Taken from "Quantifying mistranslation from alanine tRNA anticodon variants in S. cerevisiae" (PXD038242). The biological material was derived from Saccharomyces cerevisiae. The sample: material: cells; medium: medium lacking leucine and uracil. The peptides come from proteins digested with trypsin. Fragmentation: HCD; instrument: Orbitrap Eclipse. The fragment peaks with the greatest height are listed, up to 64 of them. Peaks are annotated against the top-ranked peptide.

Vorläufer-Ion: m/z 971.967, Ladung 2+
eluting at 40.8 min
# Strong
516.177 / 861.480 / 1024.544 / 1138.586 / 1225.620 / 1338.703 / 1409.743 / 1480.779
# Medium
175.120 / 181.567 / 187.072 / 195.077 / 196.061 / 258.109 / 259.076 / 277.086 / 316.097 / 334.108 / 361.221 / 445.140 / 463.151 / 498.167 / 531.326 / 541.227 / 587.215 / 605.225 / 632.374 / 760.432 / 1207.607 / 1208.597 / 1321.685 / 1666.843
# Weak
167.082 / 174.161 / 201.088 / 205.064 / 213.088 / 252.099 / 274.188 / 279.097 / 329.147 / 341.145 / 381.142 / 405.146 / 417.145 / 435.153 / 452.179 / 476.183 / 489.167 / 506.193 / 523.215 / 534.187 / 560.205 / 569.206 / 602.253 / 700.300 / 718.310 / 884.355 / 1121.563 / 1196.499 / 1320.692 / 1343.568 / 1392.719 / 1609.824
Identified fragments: 175.120 is y1 +R | 274.188 is y2 +V | 361.221 is y3 +S | 531.326 is y4 +K[Acetyl] | 632.374 is y5 +T | 760.432 is y6 +Q | 861.480 is y7 +T | 1024.544 is y8 +Y | 1138.586 is y9 +N | 1225.620 is y10 +S | 1338.703 is y11 +L | 1409.743 is y12 +A | 1480.779 is y13 +A | 1609.824 is y14 +E | 1666.843 is y15 +G | 277.086 is b2 +EM[Oxidation] | 334.108 is b3 +G | 463.151 is b4 +E | 534.187 is b5 +A | 605.225 is b6 +A | 718.310 is b7 +L | 1121.563 is y9-NH3 | 1207.607 is y10-H2O | 1208.597 is y10-NH3 | 1320.692 is y11-H2O | 1321.685 is y11-NH3 | 1392.719 is y12-NH3 | 213.088 is b2-CH4SO | 259.076 is b2-H2O | 316.097 is b3-H2O | 445.140 is b4-H2O | 516.177 is b5-H2O | 541.227 is b6-CH4SO | 587.215 is b6-H2O | 700.300 is b7-H2O | 435.153 is a4 | 506.193 is a5 | 187.072 is GE internal | 201.088 is EA internal | 205.064 is M[Oxidation]G internal | 258.109 is GEA internal | 329.147 is GEAA internal | 405.146 is M[Oxidation]GEA internal
Suggested sequence: EM[Oxidation]GEAALSNYTQTK[Acetyl]SVR (almost certain, 99%)
Modifications: oxidation on M2 and acetylation on K14
Elemental formula: C80H131N23O31S
Calculated mass: 1941.9102 Da
Source protein: Aldehyde dehydrogenase 5, mitochondrial (ALD5, P40047)
Protein positions: 496-512
Organism: Saccharomyces cerevisiae
Neutral mass: 1941.919 Da
Residues the ladder does not order: E1-M2